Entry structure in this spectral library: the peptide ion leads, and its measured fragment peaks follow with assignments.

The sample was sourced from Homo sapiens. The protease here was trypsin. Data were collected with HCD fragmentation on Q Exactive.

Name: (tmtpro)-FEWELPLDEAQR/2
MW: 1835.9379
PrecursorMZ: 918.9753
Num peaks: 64
101.071 11 Imm-Q
102.055 13 Imm-E
110.071 28
112.087 10 Imm-R-NH3
116.071 7
120.081 33 Imm-F
136.076 49
138.055 10
158.092 9 y1-NH3+
159.092 10 Imm-W
175.119 56 y1+
183.149 15 internal LP-CO
197.128 14
201.123 8 internal LD-CO
211.143 10 internal LP
212.103 7
213.087 8
217.082 10
226.118 12
229.118 8 internal LD
230.170 16
233.180 14
246.127 37
274.122 15
286.151 11 y2-NH3+
303.177 9 y2+
305.214 28 tag ion
316.113 7 internal DEA
326.170 18 internal PLD
374.214 29 y3+
418.298 8
421.705 21
424.288 18 a1+
451.320 25
452.283 34 b1+
455.212 9 internal PLDE
485.246 7 y4-H2O+
503.257 100 y4+
526.250 10 internal PLDEA
553.331 7 a2+
566.322 11
581.325 26 b2+
618.284 9 y5+
695.368 22
739.409 9 a3+
767.401 14 b3+
778.405 9
811.393 10 y7-NH3+
828.419 32 y7+
842.403 35
896.447 34 b4+
941.507 23 y8+
1005.466 21
1009.533 19 b5+
1070.548 9 y9+
1233.581 8
1256.625 25 y10+
1385.672 9 y11+
1658.772 9
1664.809 9
1675.807 29
1676.809 34
1681.831 21
1682.826 26
Chance of being right: 0.99

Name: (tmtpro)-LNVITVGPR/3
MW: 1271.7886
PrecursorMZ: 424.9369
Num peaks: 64
101.072 3
112.087 2 Imm-R-NH3
113.071 2
114.103 2
115.087 3
116.071 3
120.081 3
123.081 2
136.076 3
140.082 3
141.102 2
152.082 3
155.071 3
155.082 6 internal GP
158.082 2
158.093 5 y1-NH3+
161.091 7
173.129 14 internal TV-CO
175.119 13 y1+
177.102 5
187.144 2 internal IT-CO
195.655 3
197.129 2 internal IT-H2O
201.123 3 internal TV
212.140 5
213.123 2
215.114 8
215.139 3 internal IT
230.170 4
233.181 2
255.145 16 y2-NH3+
258.146 2 internal TVG
269.161 3
272.172 5 y2+
287.172 2
290.186 5
294.156 2
295.140 3
305.214 16 tag ion
312.167 31 y3-NH3+
329.193 22 y3+
380.128 33
390.304 7 a1+
411.236 4 y4-NH3+
417.296 2
418.299 32 b1+
428.262 17 y4+
451.321 4
485.283 8
487.322 2
504.347 11 a2+
511.299 2 y5-H2O+
512.284 2 y5-NH3+
529.310 64 y5+
531.340 6
532.342 100 b2+
548.373 5
573.341 2
601.333 2
603.416 19 a3+
624.383 2 y6-H2O+
630.407 2
631.410 30 b3+
642.394 11 y6+
Chance of being right: 0.99

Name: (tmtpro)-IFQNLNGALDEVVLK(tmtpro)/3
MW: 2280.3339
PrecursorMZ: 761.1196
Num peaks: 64
101.071 7 Imm-Q
102.055 6 Imm-E
120.081 30 Imm-F
136.076 8
143.118 6
172.072 10 internal NG
177.102 16
183.113 7
200.140 5 internal NL-CO
201.124 11 internal LD-CO
211.144 10
226.083 5
228.135 7 internal NL
229.119 19 internal LD
230.170 13
233.181 6
239.139 11
242.150 10 internal GAL
243.109 13 internal QN
245.077 19 internal DE
276.171 11
279.134 7
282.181 5
285.156 5 internal LNG
305.215 18 tag ion
310.176 31
321.210 6
330.145 7
344.146 6 internal DEV
347.217 7
357.177 5 internal GALD
358.161 8 internal LDE
387.203 6
388.289 8
390.304 14 a1+
404.239 18
418.299 61 b1+
423.261 10
450.318 6
451.320 100 y1+
460.781 16
510.292 6
522.358 9
531.384 5
537.800 20
545.812 5
546.313 92
564.405 73 y2+
565.368 35 b2+
573.320 5
636.401 5
663.473 46 y3+
693.426 35 b3+
723.433 9
779.478 5 a4+
806.470 6
807.469 62 b4+
892.559 5 a5+
920.554 25 b5+
1006.611 7 y6+
1034.597 12 b6+
1091.618 8 b7+
1145.632 7 b8-NH3+
1162.657 12 b8+
Chance of being right: 0.99

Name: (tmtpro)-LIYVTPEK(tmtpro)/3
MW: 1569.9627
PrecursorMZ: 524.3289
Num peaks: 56
102.055 2 Imm-E
104.071 2
119.049 3
120.081 3
122.082 1
136.076 60 Imm-Y
138.092 2
153.102 1
171.113 4 internal TP-CO
173.129 1 internal VT-CO
179.170 1
181.097 2 internal TP-H2O
188.092 2
199.108 16 internal TP
201.124 6 internal VT
206.102 1
227.103 7 internal PE
230.171 8
232.177 2
233.181 4
235.144 3 internal YV-CO
248.195 1
263.139 2 internal YV
281.680 1 y2-H2O++
304.212 1
304.230 2
305.214 17 tag ion
330.206 2 y3-H2O++
339.212 22 y3++
364.187 2 internal YVT
388.288 4
389.736 1 y4++
390.304 22 a1+
406.263 1
417.294 4
418.299 79 b1+
450.318 2
451.320 46 y1+
503.388 8 a2+
519.344 1
530.377 5
531.383 100 b2+
562.352 7 y2-H2O+
579.359 2
580.363 38 y2+
590.346 1
666.452 15 a3+
676.413 2
677.416 39 y3+
693.443 4
694.446 71 b3+
734.438 2
765.520 4 a4+
778.464 5 y4+
793.515 11 b4+
876.551 1 b5-H2O+
Chance of being right: 0.90
Other candidates: (tmtpro)-LLYVTPEK(tmtpro), 0.05

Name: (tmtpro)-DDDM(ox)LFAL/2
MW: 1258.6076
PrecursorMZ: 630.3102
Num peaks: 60
103.055 6
110.071 1
120.081 100 Imm-F
123.080 2
136.039 1
136.076 2
146.096 1
155.070 1
157.134 2
182.045 4
191.118 9 internal FA-CO
199.072 1
203.139 8 y2+
219.113 6 internal FA
221.128 1
230.170 2
233.165 3 internal LF-CO
233.180 1
261.159 2 internal LF
263.069 2 internal DM(ox)
271.129 2
305.214 4 tag ion
319.128 1
320.157 1
322.240 2
323.224 1
325.650 3
335.162 1
344.167 5
349.159 2
358.164 5
367.170 9
390.163 5
399.169 10
400.709 3
409.714 6
418.299 1
420.241 9 b1+
437.269 1
451.320 3
483.249 2
507.273 1 a2+
535.268 14 b2+
552.294 4
578.310 1
632.284 2 b3-H2O+
649.292 6
650.294 95 b3+
689.342 1
705.338 4
706.353 2
732.330 2
733.332 26 b4-CH4SO+
779.319 2 b4-H2O+
796.327 4
797.330 68 b4+
818.421 8
846.415 8 b5-CH4SO+
882.420 10 a5+
910.414 15 b5+
Chance of being right: 0.98